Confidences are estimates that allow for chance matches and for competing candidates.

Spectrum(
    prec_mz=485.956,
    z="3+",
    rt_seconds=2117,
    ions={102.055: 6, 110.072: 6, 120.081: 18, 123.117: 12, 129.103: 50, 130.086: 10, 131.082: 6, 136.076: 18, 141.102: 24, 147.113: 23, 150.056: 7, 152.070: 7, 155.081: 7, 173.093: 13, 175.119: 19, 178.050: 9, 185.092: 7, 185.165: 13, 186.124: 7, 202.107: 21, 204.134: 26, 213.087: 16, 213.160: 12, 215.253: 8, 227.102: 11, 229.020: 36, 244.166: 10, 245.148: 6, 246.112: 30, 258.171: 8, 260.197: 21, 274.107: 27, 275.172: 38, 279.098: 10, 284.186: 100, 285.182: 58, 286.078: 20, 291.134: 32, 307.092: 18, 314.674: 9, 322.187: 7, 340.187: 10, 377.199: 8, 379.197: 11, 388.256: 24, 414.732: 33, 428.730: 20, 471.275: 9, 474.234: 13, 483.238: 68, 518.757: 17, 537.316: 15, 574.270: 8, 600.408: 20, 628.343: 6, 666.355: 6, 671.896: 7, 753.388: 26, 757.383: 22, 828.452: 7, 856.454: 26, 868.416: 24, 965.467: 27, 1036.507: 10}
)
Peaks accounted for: y1 at 147.113, y2 at 204.134, y3 at 275.172, y4 at 388.256, y5(2+) at 244.166, y6 at 600.408, y12(2+) at 671.896, b5 at 628.343, b5(2+) at 314.674, b6 at 757.383, b6(2+) at 379.197, b7 at 856.454, b7(2+) at 428.730, y1-H2O at 129.103, y1-NH3 at 130.086, y2-H2O at 186.124, imm. E at 102.055
Proposed peptides: {"IKRDDEVIVIAGK": "near certain"}
Explained intensity: 26% | Backbone bonds with an ion: 9 of 12 | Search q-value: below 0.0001 | Observed mass: 1454.846 Da | Order not shown by the fragments: K2-D5

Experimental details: Digest: trypsin. MS instrument: Q Exactive HF-X | fragmentation: HCD.